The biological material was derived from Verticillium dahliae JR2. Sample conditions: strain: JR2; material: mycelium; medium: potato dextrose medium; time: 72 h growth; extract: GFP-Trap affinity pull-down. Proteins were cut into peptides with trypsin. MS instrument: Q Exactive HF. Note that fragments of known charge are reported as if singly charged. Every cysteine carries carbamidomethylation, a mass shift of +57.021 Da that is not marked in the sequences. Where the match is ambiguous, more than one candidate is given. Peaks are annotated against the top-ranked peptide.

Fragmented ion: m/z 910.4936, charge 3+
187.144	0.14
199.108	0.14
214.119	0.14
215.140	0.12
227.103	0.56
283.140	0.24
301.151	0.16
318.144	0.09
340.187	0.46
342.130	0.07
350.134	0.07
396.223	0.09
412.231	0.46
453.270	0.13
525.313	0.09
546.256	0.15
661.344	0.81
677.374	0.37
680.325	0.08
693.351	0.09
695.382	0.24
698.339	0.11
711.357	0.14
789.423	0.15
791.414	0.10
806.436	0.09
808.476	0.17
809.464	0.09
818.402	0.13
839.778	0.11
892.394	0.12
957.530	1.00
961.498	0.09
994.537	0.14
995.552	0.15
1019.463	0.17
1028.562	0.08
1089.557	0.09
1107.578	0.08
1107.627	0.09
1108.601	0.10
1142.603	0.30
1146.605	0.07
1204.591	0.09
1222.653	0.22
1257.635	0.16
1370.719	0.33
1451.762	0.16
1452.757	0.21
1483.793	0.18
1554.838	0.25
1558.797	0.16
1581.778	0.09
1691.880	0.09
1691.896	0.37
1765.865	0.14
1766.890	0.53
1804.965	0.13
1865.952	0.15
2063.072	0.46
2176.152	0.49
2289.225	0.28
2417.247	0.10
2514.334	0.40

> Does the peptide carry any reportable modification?
No, nothing to report.

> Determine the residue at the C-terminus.
R = arginine.

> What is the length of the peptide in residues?
It contains 25 residues.

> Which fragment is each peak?
y6 = 661.344; y7 +K = 789.423; y9 +PA = 957.530; y10 +A = 1028.562; y11 +N = 1142.603; y12 +D = 1257.635; y13 +L = 1370.719; y14 +I = 1483.793; y15 +A = 1554.838; y16 +H = 1691.896; y17 +I = 1804.965; y19 +EE = 2063.072; y20 +I = 2176.152; y21 +I = 2289.225; b2 +IT = 215.140; a2 = 187.144; int NAP = 283.140; int PEI = 340.187; int PEII = 453.270; int PEIIEE = 711.357

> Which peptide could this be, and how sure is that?
ITPEIIEEIHAILDNAPAKPNAFGR
Confidence in the match: very strong
Runners-up: n/a